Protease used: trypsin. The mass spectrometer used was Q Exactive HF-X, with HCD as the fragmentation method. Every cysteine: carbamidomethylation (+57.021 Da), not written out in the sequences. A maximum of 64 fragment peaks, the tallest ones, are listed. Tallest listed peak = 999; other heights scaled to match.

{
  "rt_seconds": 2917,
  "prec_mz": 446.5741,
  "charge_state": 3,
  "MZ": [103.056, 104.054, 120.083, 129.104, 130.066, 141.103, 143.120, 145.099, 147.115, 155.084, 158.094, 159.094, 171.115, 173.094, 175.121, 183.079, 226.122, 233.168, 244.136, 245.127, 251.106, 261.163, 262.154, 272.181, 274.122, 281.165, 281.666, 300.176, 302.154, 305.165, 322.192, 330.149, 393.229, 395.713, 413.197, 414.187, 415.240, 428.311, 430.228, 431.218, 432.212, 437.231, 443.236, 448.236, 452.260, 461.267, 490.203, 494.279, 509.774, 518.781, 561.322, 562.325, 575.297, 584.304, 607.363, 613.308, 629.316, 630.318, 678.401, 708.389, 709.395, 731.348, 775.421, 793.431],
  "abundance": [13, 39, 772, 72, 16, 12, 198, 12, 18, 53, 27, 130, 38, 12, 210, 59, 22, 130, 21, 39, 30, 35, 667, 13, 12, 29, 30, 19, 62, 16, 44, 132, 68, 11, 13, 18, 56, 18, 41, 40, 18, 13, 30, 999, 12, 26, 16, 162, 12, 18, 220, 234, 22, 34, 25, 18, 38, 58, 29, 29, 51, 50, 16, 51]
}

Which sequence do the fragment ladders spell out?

Precursor m/z 446.5741 at 3+ works out to 1336.700 Da neutral mass.

y ions, from the C-terminus, starting at water plus a proton (19.018):
y1 175.121: +156.103 = R
y2 322.192: +147.071 = F
y3 393.229: +71.037 = A
y4 494.279: +101.050 = T
y5 607.363: +113.084 = L/I
y6 678.401: +71.038 = A
y7 793.431: +115.030 = D
Mass difference, last y ion to MH+: 544.28 = an open gap

b series, N-terminal end first, starting from the mass of a proton (1.007):
b2 171.115: +170.108 = maybe A + V, or G + L/I; order not shown
b3 302.154: +131.039 = M
b ion 731.348: +429.194 = an open gap

Joining the ladders at b 302.154 and y 793.431: 243.13 = maybe D + K, or R + S; order not shown

Together the steps give [170.108 Da]M[243.13 Da]DALTAFR, with each open stretch written as its mass. Each L may be isoleucine.

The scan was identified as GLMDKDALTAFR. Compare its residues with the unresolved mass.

Gap 170.108 -> GL (170.106)
Gap 243.13 -> DK (243.122)
Whole peptide: calculated 1336.681 Da, measured 1336.700.

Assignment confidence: 0.99
Assignments:
* 175.121 = y1
* 322.192 = y2
* 393.229 = y3
* 494.279 = y4
* 607.363 = y5
* 678.401 = y6
* 793.431 = y7
* 461.267 = y8²⁺
* 518.781 = y9²⁺
* 584.304 = y10²⁺
* 171.115 = b2
* 302.154 = b3
* 731.348 = b7
* 158.094 = y1-NH3
* 305.165 = y2-NH3
* 775.421 = y7-H2O
* 452.260 = y8-H2O²⁺
* 509.774 = y9-H2O²⁺
* 575.297 = y10-H2O²⁺
* 143.120 = a2
* 490.203 = internal MDKD
* 104.054 = imm. M
* 120.083 = imm. F